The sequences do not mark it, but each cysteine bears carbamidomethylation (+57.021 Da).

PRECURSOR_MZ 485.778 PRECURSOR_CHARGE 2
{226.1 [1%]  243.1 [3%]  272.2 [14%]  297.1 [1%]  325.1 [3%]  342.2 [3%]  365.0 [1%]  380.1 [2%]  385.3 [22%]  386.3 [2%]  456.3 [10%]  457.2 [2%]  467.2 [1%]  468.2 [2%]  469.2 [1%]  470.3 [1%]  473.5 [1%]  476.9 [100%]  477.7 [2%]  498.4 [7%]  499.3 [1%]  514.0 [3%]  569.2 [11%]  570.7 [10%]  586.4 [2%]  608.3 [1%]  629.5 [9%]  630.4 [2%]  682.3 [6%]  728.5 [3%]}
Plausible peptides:
* QNVMLLPR, 0.99
Elemental formula: C42H75N13O11S | Calculated monoisotopic mass: 969.5430 Da | Protein: Uncharacterized protein (Tb11.01.1930, Q383R2) | Location: 87-94 | Taxon: Trypanosoma brucei | Observed mass: 969.541 Da | Order not shown by the fragments: Q1-N2, P7-R8
Interpreted peaks:
{226.1 [1%](unassigned)  243.1 [3%](b2)  272.2 [14%](y2)  297.1 [1%](unassigned)  325.1 [3%](b3-NH3)  342.2 [3%](b3)  365.0 [1%](unassigned)  380.1 [2%](unassigned)  385.3 [22%](y3)  386.3 [2%](y3+i)  456.3 [10%](b4-NH3)  457.2 [2%](b4-NH3+i)  467.2 [1%](unassigned)  468.2 [2%](unassigned)  469.2 [1%](unassigned)  470.3 [1%](unassigned)  473.5 [1%](unassigned)  476.9 [100%](parent-H2O(2+))  477.7 [2%](unassigned)  498.4 [7%](y4)  499.3 [1%](y4+i)  514.0 [3%](unassigned)  569.2 [11%](b5-NH3)  570.7 [10%](unassigned)  586.4 [2%](unassigned)  608.3 [1%](unassigned)  629.5 [9%](y5)  630.4 [2%](y5+i)  682.3 [6%](b6-NH3)  728.5 [3%](y6)}

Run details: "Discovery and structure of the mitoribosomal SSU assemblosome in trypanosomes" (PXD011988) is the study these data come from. The sample was sourced from Trypanosoma brucei brucei TREU927. Affinity-purified small subunit assembly intermediate of the Trypanosoma brucei mitochondrial ribosome was analysed by LC-MS/MS to inventory mitoribosomal proteins and maturation factors. The inventory supported a cryo-EM structure. No comparison groups are designed. Sample details: strain: TREU927; material: affinity-purified mitoribosomal small subunit assembly intermediate. Enzyme: trypsin. Run on LTQ Orbitrap Elite. Expect fragment mass errors of up to 0.5 m/z.